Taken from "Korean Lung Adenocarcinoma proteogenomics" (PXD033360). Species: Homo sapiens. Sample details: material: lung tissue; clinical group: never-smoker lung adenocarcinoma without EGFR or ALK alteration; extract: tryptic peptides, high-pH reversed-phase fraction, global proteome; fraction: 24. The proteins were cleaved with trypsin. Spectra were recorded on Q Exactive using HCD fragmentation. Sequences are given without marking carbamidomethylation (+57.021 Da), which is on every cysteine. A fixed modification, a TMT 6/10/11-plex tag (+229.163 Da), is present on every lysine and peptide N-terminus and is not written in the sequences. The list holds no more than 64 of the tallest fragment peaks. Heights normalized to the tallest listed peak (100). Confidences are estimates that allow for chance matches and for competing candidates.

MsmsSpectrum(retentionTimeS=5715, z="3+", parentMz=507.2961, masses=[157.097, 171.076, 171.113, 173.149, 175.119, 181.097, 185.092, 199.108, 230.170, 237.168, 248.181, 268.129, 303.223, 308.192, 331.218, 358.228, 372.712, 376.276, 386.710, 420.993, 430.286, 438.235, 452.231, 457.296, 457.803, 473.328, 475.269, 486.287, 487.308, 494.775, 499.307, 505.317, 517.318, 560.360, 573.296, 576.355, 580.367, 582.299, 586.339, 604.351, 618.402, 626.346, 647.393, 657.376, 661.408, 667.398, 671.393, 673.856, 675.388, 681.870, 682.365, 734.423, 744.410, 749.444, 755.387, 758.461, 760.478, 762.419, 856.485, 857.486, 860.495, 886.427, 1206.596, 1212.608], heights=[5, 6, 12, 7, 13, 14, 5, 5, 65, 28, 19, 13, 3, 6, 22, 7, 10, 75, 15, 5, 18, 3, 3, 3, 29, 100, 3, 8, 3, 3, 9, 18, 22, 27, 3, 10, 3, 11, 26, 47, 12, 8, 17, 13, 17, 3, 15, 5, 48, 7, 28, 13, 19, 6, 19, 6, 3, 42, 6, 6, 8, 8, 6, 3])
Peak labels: 376.276: y1; 473.328: y2; 237.168: y2 2+; 560.360: y3; 661.408: y4; 758.461: y5; 331.218: b1; 430.286: b2; 517.318: b3; 604.351: b4; 675.388: b5; 762.419: b6; 499.307: b3-H2O; 586.339: b4-H2O; 657.376: b5-H2O; 744.410: b6-H2O; 303.223: a1; 576.355: a4; 647.393: a5; 734.423: a6; 157.097: SP-CO internal; 171.113: PT-CO internal; 181.097: PT-H2O internal; 185.092: SP internal; 199.108: PT internal; 230.170: intact tag
Suggested sequence: TVSSASPTSPK (0.99)
Mods: only the fixed ones
Theoretical neutral mass: 1518.8659 Da
Bond coverage: 10 of 10
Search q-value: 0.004
Source protein: Immunoglobulin alpha-2 heavy chain (P0DOX2)
Protein positions: 112-122
Taxon: Homo sapiens
Measured neutral mass: 1518.866 Da
Cleavage: one end was not made by the enzyme
Stretches of unproven order: none